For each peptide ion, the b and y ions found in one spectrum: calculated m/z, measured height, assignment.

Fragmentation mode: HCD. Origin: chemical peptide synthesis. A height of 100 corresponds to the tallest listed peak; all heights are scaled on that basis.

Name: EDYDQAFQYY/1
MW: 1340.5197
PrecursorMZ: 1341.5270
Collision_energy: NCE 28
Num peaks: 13
182.081 11 y1
245.077 9 b2
345.145 17 y2
408.140 11 b3
473.203 11 y3
523.167 17 b4
620.271 10 y4
651.226 35 b5
722.263 100 b6
819.367 3 y6
869.331 57 b7
997.390 34 b8
1160.453 27 b9

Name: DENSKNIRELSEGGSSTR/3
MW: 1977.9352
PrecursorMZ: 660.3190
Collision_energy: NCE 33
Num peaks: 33
175.119 16 y1
245.077 48 b2
276.167 2 y2
359.120 12 b3
363.199 5 y3
390.678 1 y8++
446.152 7 b4
450.231 4 y4
479.241 6 b8++
507.252 11 y5
543.762 8 b9++
564.274 51 y6
574.247 1 b5
589.792 23 y11++
600.304 5 b10++
643.820 3 b11++
646.334 27 y12++
688.290 3 b6
693.316 22 y7
703.355 100 y13++
708.342 5 b12++
736.852 2 b13++
765.363 2 b14++
767.403 56 y14++
780.348 36 y8
801.374 3 b7
808.879 1 b15++
810.919 80 y15++
867.940 69 y16++
893.432 7 y9
932.461 2 y17++
1022.475 6 y10
1086.517 1 b9

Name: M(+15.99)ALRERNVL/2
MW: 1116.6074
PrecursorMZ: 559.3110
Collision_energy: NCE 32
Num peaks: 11
132.102 44 y1
219.080 39 b2
231.170 16 y2
332.164 21 b3
387.208 54 b6++
444.229 100 b7++
485.793 69 y8++
493.764 56 b8++
501.314 100 y4
617.308 28 b5
630.357 90 y5

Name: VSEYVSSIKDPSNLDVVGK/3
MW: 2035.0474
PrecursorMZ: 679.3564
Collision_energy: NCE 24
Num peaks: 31
147.113 5 y1
187.108 28 b2
204.134 8 y2
303.203 5 y3
316.150 14 b3
402.271 5 y4
464.759 12 y9++
479.214 20 b4
517.298 5 y5
522.272 2 y10++
554.780 4 b10++
578.282 9 b5
586.320 12 y11++
630.382 3 y6
642.862 7 y12++
646.822 2 b12++
665.314 2 b6
686.378 18 y13++
729.894 100 y14++
744.425 6 y7
760.386 11 b14++
779.428 59 y15++
831.457 3 y8
860.959 49 y16++
916.967 4 b17++
925.481 56 y17++
928.510 15 y9
968.997 69 y18++
1043.537 9 y10
1108.552 4 b10
1171.632 3 y11

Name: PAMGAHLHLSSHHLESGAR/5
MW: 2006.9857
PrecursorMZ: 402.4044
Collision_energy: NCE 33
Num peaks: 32
169.097 50 b2
175.119 74 y1
246.156 14 y2
283.131 17 b6++
303.178 40 y3
339.673 6 b7++
357.159 8 b4
385.201 52 y7++
390.210 100 y4
408.203 32 b8++
428.196 7 b5
444.225 15 y12+++
453.731 22 y8++
459.560 8 b13+++
464.745 14 b9++
497.247 24 y9++
519.252 86 y5
527.606 7 y14+++
540.763 35 y10++
551.777 8 b11++
565.255 21 b6
570.292 32 y16+++
597.305 25 y11++
613.973 13 y17+++
620.306 17 b12++
632.336 68 y6
665.834 22 y12++
678.339 22 b7
722.376 12 y13++
769.395 46 y7
815.398 7 b8
906.454 8 y8

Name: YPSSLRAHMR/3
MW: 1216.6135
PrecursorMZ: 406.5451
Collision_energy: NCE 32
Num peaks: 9
175.119 26 y1
261.123 2 b2
306.159 3 y2
392.224 3 y6++
435.740 17 y7++
443.218 3 y3
479.256 89 y8++
514.255 8 y4
527.782 100 y9++

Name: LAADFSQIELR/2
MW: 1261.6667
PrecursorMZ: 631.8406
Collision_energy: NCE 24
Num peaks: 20
175.119 24 y1
185.128 100 b2
256.166 26 b3
288.203 19 y2
371.193 31 b4
417.246 30 y3
446.748 14 y7++
504.261 6 y8++
518.261 16 b5
530.330 27 y4
539.780 26 y9++
575.299 18 y10++
605.293 6 b6
658.388 27 y5
745.420 86 y6
846.436 7 b8
892.489 50 y7
1007.516 44 y8
1078.553 76 y9
1149.590 23 y10

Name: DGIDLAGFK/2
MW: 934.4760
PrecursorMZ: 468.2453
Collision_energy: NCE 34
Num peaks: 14
147.113 18 y1
173.056 13 b2
268.166 1 y5++
286.140 9 b3
294.181 20 y2
351.203 39 y3
382.221 1 y7++
401.167 6 b4
422.240 44 y4
514.251 1 b5
535.324 29 y5
650.351 100 y6
763.435 8 y7
820.456 3 y8

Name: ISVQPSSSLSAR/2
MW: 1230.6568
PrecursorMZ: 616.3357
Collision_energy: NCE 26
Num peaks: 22
175.119 1 y1
201.123 7 b2
246.156 1 y2
300.192 3 b3
333.188 2 y3
354.188 1 y7++
402.714 6 y8++
428.250 15 b4
446.272 1 y4
466.743 5 y9++
516.278 3 y10++
525.303 1 b5
533.304 2 y5
559.794 2 y11++
620.336 2 y6
699.367 1 b7
707.368 3 y7
786.399 1 b8
804.421 100 y8
932.480 12 y9
1031.548 3 y10
1118.580 3 y11